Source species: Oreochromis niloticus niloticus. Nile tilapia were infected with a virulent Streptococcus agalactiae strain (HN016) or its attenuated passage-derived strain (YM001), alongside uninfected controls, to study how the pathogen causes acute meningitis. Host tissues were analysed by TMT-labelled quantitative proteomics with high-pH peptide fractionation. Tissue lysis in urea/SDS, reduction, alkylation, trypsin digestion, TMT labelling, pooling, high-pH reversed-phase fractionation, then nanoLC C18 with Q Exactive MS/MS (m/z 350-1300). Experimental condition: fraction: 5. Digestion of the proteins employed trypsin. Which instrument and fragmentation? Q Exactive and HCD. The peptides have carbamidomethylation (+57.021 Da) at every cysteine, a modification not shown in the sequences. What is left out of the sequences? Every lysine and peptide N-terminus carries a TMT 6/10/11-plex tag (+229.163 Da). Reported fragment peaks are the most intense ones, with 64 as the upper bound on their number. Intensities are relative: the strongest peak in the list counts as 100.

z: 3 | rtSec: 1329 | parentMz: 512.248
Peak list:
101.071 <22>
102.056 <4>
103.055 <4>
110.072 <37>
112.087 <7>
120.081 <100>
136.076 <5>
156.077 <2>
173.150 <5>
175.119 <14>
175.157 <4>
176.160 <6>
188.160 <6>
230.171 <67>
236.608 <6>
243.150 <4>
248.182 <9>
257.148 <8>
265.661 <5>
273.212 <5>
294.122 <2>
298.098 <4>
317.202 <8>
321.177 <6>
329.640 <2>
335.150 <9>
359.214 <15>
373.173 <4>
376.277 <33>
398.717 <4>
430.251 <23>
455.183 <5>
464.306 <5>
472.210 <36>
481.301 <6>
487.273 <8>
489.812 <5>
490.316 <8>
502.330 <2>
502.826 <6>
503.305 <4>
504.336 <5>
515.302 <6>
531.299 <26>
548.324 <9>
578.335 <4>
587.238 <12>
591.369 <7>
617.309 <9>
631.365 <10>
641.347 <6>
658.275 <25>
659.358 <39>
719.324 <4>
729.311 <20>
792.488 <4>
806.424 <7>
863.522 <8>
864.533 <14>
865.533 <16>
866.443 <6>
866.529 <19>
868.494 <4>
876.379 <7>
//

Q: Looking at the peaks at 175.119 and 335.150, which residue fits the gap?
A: Gap: 160.031 | Match: cysteine (C) with carbamidomethylation | Residue mass: 160.031

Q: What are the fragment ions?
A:
m/z 175.119: y1
m/z 335.150: y2
m/z 472.210: y3
m/z 236.608: y3++
m/z 587.238: y4
m/z 294.122: y4++
m/z 658.275: y5
m/z 329.640: y5++
m/z 729.311: y6
m/z 876.379: y7
m/z 359.214: b1
m/z 430.251: b2
m/z 531.299: b3
m/z 659.358: b4
m/z 806.424: b5
m/z 455.183: y3-NH3
m/z 641.347: b4-H2O
m/z 503.305: a3
m/z 631.365: a4
m/z 298.098: int HC
m/z 101.071: immonium Q
m/z 102.056: immonium E
m/z 110.072: immonium H
m/z 112.087: immonium R-NH3
m/z 120.081: immonium F
m/z 230.171: cleaved tag

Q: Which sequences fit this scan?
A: EATQFAADHCR (high, 99%)